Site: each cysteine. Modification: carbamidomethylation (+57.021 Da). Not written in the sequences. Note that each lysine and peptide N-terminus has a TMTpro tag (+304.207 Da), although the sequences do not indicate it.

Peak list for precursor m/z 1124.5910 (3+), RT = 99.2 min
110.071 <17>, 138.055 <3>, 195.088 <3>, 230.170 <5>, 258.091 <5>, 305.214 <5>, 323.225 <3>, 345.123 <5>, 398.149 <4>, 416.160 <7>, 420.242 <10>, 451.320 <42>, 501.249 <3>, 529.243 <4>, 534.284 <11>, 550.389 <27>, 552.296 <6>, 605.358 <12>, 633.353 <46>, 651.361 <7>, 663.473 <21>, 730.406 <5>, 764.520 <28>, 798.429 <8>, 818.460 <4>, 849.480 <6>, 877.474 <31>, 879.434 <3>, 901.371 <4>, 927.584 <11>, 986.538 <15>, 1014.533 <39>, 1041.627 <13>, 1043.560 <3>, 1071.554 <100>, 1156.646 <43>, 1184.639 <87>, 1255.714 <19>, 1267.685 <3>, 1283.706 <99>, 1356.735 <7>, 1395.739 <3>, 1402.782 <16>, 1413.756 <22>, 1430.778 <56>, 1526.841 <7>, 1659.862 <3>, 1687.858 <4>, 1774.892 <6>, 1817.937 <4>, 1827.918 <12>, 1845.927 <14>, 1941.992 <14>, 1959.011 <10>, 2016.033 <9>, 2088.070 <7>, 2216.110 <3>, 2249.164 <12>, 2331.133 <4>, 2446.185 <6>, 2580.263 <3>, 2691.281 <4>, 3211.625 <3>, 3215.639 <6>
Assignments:
110.071	imm H
195.088	int(HG)
258.091	int(PC)
305.214	tag ion
345.123	int(PCS)
416.160	int(PCSA)
420.242	b1
451.320	y1
529.243	int(PCSAL)
534.284	b2
550.389	y2
552.296	int(PFHGL)
605.358	a3
633.353	b3
651.361	int(PFHGLV)
663.473	y3
730.406	b4
764.520	y4
849.480	a5
877.474	b5
879.434	b13-NH3^2+
927.584	y5
986.538	a6
1014.533	b6
1041.627	y6
1043.560	a7
1071.554	b7
1156.646	y7
1184.639	b8
1255.714	a9
1267.685	y8-H2O
1283.706	b9
1356.735	y9
1395.739	y10-H2O
1402.782	a10
1413.756	y10
1430.778	b10
1526.841	y11
1659.862	a12
1687.858	b12
1774.892	b13
1817.937	a14
1827.918	b14-H2O
1845.927	b14
1941.992	y15
1959.011	b15
2016.033	b16
2216.110	b18
2331.133	b19
2691.281	b22-H2O
Best match: DNVPFHGLVFPCSALGAEDNYTLVK (prob. 99%)
Modifications: only the fixed ones
Calculated mass: 3370.7517 Da
Error: -0.2 ppm
Order not fixed by the main ion series: P11-C12, A17-E18

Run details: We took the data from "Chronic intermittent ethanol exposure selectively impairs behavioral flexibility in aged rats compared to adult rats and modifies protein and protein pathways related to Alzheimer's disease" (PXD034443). Organism(s): Rattus norvegicus. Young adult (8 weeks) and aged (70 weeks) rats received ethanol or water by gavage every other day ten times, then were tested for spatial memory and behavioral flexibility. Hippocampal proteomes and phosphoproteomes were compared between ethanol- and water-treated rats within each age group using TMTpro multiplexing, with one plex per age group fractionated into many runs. The sample: material: hippocampus; time: young adult (8 weeks old at start); tmt mix: ethanol gavage and water gavage rats; fraction: 7. The protease here was trypsin. Instrument: Q Exactive HF.